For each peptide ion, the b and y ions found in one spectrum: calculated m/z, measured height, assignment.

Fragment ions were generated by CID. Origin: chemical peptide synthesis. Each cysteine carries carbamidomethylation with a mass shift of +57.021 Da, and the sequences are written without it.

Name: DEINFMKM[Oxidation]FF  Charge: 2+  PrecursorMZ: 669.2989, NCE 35
245.077 (16) b2+;
313.155 (25) y2+;
358.161 (11) b3+;
360.166 (1) y5++;
433.701 (2) y6++;
439.707 (2) b7++;
460.190 (15) y3+;
472.204 (10) b4+;
490.722 (4) y7++;
513.225 (72) b8++;
547.264 (15) y8++;
586.759 (93) b9++;
588.285 (47) y4+;
619.272 (33) b5+;
719.326 (41) y5+;
750.313 (29) b6+;
866.394 (31) y6+;
878.408 (17) b7+;
980.437 (45) y7+;
1025.443 (100) b8+;
1093.521 (7) y8+;
1172.511 (62) b9+;
1222.563 (1) y9+

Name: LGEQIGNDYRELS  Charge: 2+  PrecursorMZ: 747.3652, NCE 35
219.134 (2) y2+;
300.155 (21) b3+;
348.177 (4) y3+;
428.214 (18) b4+;
477.220 (1) y8++;
504.278 (17) y4+;
541.298 (17) b5+;
598.320 (9) b6+;
638.302 (53) b11++;
662.312 (12) y11++;
667.341 (36) y5+;
694.844 (100) b12++;
712.362 (22) b7+;
782.368 (20) y6+;
827.389 (10) b8+;
896.411 (7) y7+;
953.432 (57) y8+;
990.453 (5) b9+;
1066.516 (14) y9+;
1146.554 (7) b10+;
1194.575 (11) y10+;
1275.596 (11) b11+;
1323.618 (1) y11+;
1380.639 (1) y12+;
1388.680 (1) b12+

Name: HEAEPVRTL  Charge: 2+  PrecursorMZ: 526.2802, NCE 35
233.150 (3) y2+;
234.098 (1) b4++;
267.109 (45) b2+;
282.624 (1) b5++;
293.190 (2) y5++;
332.158 (1) b6++;
338.146 (6) b3+;
389.251 (3) y3+;
393.229 (1) y7++;
410.209 (11) b7++;
457.751 (1) y8++;
460.733 (17) b8++;
467.188 (30) b4+;
488.319 (1) y4+;
564.241 (1) b5+;
585.372 (51) y5+;
663.310 (3) b6+;
714.414 (20) y6+;
785.452 (100) y7+;
819.411 (2) b7+;
914.494 (32) y8+;
920.458 (1) b8+

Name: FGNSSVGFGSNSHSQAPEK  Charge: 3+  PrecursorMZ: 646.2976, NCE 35
205.097 (5) b2+;
276.155 (1) y2+;
319.140 (9) b3+;
330.172 (1) y6++;
373.208 (10) y3+;
406.172 (8) b4+;
442.217 (4) y8++;
444.245 (6) y4+;
493.204 (6) b5+;
499.239 (5) y9++;
542.755 (5) y10++;
571.265 (42) y11++;
572.304 (26) y5+;
592.273 (12) b6+;
644.799 (1) y12++;
659.336 (8) y6+;
673.310 (100) y13++;
683.295 (1) b14++;
722.844 (98) y14++;
747.324 (1) b15++;
766.360 (100) y15++;
782.842 (2) b16++;
796.362 (5) b8+;
796.395 (5) y7+;
809.876 (72) y16++;
831.369 (9) b17++;
853.384 (1) b9+;
866.898 (53) y17++;
883.427 (4) y8+;
895.409 (43) y18++;
895.890 (43) b18++;
940.416 (2) b10+;
997.470 (1) y9+;
1054.459 (1) b11+;
1084.502 (1) y10+;
1141.491 (1) b12+;
1141.523 (1) y11+;
1345.613 (1) y13+;
1564.677 (1) b16+

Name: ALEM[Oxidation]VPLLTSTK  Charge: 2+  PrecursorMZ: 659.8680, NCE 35
185.128 (1) b2+;
248.160 (1) y2+;
314.171 (2) b3+;
335.193 (6) y3+;
380.234 (3) y7++;
436.240 (16) y4+;
461.206 (7) b4+;
503.286 (1) y9++;
549.324 (7) y5+;
560.275 (30) b5+;
567.807 (32) y10++;
624.349 (6) y11++;
662.408 (1) y6+;
759.461 (100) y7+;
770.412 (3) b7+;
858.529 (19) y8+;
883.496 (10) b8+;
984.543 (6) b9+;
1005.565 (17) y9+;
1071.575 (1) b10+;
1134.608 (9) y10+;
1172.623 (1) b11+;
1247.692 (1) y11+

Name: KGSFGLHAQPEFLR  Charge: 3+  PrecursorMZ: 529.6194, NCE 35
175.119 (2) y1+;
186.124 (1) b2+;
218.139 (1) y3++;
239.126 (1) b5++;
273.156 (1) b3+;
282.661 (1) y4++;
288.203 (1) y2+;
295.668 (1) b6++;
331.187 (11) y5++;
364.198 (12) b7++;
399.716 (8) b8++;
420.224 (1) b4+;
430.735 (1) y7++;
435.271 (5) y3+;
477.246 (1) b5+;
499.264 (5) y8++;
512.272 (4) b10++;
555.806 (1) y9++;
564.314 (2) y4+;
576.793 (2) b11++;
590.330 (5) b6+;
650.328 (2) b12++;
661.367 (58) y5+;
701.367 (8) y12++;
706.870 (3) b13++;
727.389 (7) b7+;
729.878 (100) y13++;
789.425 (9) y6+;
798.426 (9) b8+;
860.462 (10) y7+;
926.484 (3) b9+;
997.521 (2) y8+;
1023.537 (1) b10+;
1110.605 (1) y9+;
1167.627 (1) y10+;
1299.648 (1) b12+;
1314.695 (1) y11+

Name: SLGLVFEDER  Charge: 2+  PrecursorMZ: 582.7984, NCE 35
175.119 (1) y1+;
201.123 (7) b2+;
258.145 (12) b3+;
304.162 (6) y2+;
371.229 (20) b4+;
397.688 (2) y6++;
419.188 (6) y3+;
454.230 (1) y7++;
470.297 (46) b5+;
482.740 (9) y8++;
539.282 (1) y9++;
548.231 (26) y4+;
617.366 (13) b6+;
695.299 (100) y5+;
746.408 (3) b7+;
794.368 (60) y6+;
861.435 (6) b8+;
907.452 (3) y7+;
964.473 (35) y8+;
990.478 (2) b9+

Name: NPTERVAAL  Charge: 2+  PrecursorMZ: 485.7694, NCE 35
203.139 (30) y2+;
212.103 (15) b2+;
265.176 (1) y5++;
274.176 (4) y3+;
313.151 (3) b3+;
329.698 (1) y6++;
349.185 (2) b6++;
373.245 (4) y4+;
380.222 (15) y7++;
384.704 (17) b7++;
420.222 (100) b8++;
428.748 (62) y8++;
442.193 (3) b4+;
529.346 (9) y5+;
598.294 (6) b5+;
658.388 (14) y6+;
697.363 (8) b6+;
759.436 (23) y7+;
768.400 (32) b7+;
839.437 (16) b8+;
856.489 (1) y8+

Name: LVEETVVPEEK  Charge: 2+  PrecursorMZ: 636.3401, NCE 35
213.160 (6) b2+;
276.155 (3) y2+;
301.163 (1) y5++;
342.202 (4) b3+;
401.221 (1) y7++;
405.198 (1) y3+;
471.245 (6) b4+;
502.251 (100) y4+;
530.264 (8) y9++;
572.293 (9) b5+;
579.798 (1) y10++;
601.319 (48) y5+;
671.361 (23) b6+;
700.388 (16) y6+;
770.429 (39) b7+;
801.435 (16) y7+;
867.482 (1) b8+;
930.478 (11) y8+;
996.525 (1) b9+;
1059.520 (30) y9+;
1125.567 (2) b10+;
1158.589 (1) y10+

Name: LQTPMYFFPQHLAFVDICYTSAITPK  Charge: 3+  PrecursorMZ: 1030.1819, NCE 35
343.198 (3) b3+;
345.213 (6) y3+;
359.211 (1) y7++;
440.250 (1) b4+;
458.297 (1) y4+;
520.758 (1) y9++;
529.334 (2) y5+;
571.291 (1) b5+;
577.300 (1) y10++;
616.366 (3) y6+;
684.347 (1) y12++;
695.834 (1) b11++;
717.414 (6) y7+;
734.354 (1) b6+;
752.376 (1) b12++;
757.882 (1) y13++;
787.895 (2) b13++;
793.400 (1) y14++;
849.942 (1) y15++;
880.477 (8) y8+;
881.423 (6) b7+;
918.472 (3) y16++;
968.477 (7) b16++;
982.501 (1) y17++;
1040.508 (14) y9+;
1105.034 (16) b18++;
1125.544 (1) b9+;
1153.592 (8) y10+;
1178.096 (14) y20++;
1186.566 (3) b19++;
1237.090 (2) b20++;
1253.602 (2) b10+;
1268.619 (17) y11+;
1316.124 (2) b22++;
1367.688 (7) y12+;
1372.666 (4) b23++;
1373.674 (100) y23++;
1390.661 (1) b11+;
1423.190 (2) b24++;
1424.198 (26) y24++;
1471.716 (1) b25++;
1503.745 (1) b12+;
1514.756 (7) y13+;
1574.782 (1) b13+;
1585.793 (4) y14+;
1698.877 (1) y15+;
1721.851 (1) b14+;
1820.919 (1) b15+;
1835.936 (1) y16+;
1935.946 (1) b16+;
1963.995 (1) y17+

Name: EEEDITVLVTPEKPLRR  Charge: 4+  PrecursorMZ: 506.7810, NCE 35
175.119 (1) y1+;
181.124 (1) y4+++;
223.822 (1) y5+++;
259.092 (1) b2+;
266.836 (1) y6+++;
271.182 (1) y4++;
299.187 (1) y7+++;
331.220 (1) y2+;
332.870 (3) y8+++;
335.230 (2) y5++;
365.893 (4) y9+++;
388.135 (1) b3+;
399.751 (2) y6++;
403.587 (22) y10+++;
436.610 (10) y11+++;
444.304 (1) y3+;
448.277 (4) y7++;
498.801 (14) y8++;
541.357 (1) y4+;
546.330 (100) y14+++;
548.335 (12) y9++;
604.877 (17) y10++;
616.246 (1) b5+;
617.335 (1) b16+++;
632.358 (1) y16+++;
654.411 (12) y11++;
669.452 (1) y5+;
704.935 (7) y12++;
717.294 (1) b6+;
742.380 (1) b13++;
761.477 (1) y13++;
790.906 (1) b14++;
798.494 (2) y6+;
816.362 (1) b7+;
883.512 (1) y15++;
895.547 (1) y7+;
929.446 (1) b8+;
1028.515 (1) b9+

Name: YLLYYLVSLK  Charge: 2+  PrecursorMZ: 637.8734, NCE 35
260.197 (1) y2+;
277.155 (34) b2+;
280.194 (1) y5++;
347.229 (19) y3+;
390.239 (14) b3+;
443.258 (1) y7++;
446.297 (11) y4+;
499.800 (5) y8++;
553.302 (9) b4+;
556.342 (1) y9++;
559.381 (8) y5+;
716.365 (6) b5+;
722.445 (31) y6+;
829.449 (9) b6+;
885.508 (55) y7+;
928.518 (19) b7+;
998.592 (100) y8+;
1015.550 (2) b8+;
1111.676 (2) y9+;
1128.634 (1) b9+

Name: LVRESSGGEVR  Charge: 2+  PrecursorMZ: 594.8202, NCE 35
175.119 (6) y1+;
213.160 (2) b2+;
259.140 (1) y5++;
274.187 (66) y2+;
293.171 (1) b5++;
302.656 (1) y6++;
346.172 (1) y7++;
365.198 (1) b7++;
369.261 (6) b3+;
393.709 (1) b8++;
403.230 (1) y3+;
458.230 (2) b9++;
460.251 (1) y4+;
488.744 (5) y9++;
498.303 (4) b4+;
507.764 (1) b10++;
517.273 (5) y5+;
538.278 (3) y10++;
585.336 (12) b5+;
604.305 (5) y6+;
672.367 (2) b6+;
691.337 (14) y7+;
729.389 (2) b7+;
786.410 (7) b8+;
820.380 (18) y8+;
915.453 (100) b9+;
976.481 (1) y9+;
1014.521 (12) b10+;
1075.549 (1) y10+

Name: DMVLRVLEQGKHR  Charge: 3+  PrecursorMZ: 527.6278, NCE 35
156.593 (1) y2++;
175.119 (13) y1+;
247.075 (12) b2+;
249.151 (3) y4++;
308.168 (2) b5++;
312.178 (13) y2+;
313.180 (6) y5++;
346.143 (5) b3+;
357.702 (2) b6++;
377.701 (2) y6++;
414.244 (9) b7++;
434.243 (7) y7++;
440.273 (11) y3+;
459.227 (3) b4+;
478.765 (6) b8++;
497.294 (25) y4+;
542.795 (4) b9++;
561.828 (7) y9++;
571.305 (4) b10++;
615.328 (8) b5+;
625.353 (18) y5+;
635.353 (5) b11++;
667.904 (100) y11++;
703.882 (5) b12++;
714.397 (9) b6+;
733.425 (3) y12++;
754.395 (9) y6+;
827.481 (6) b7+;
867.480 (1) y7+;
956.523 (11) b8+;
966.548 (1) y8+;
1084.582 (3) b9+;
1141.603 (2) b10+;
1269.698 (1) b11+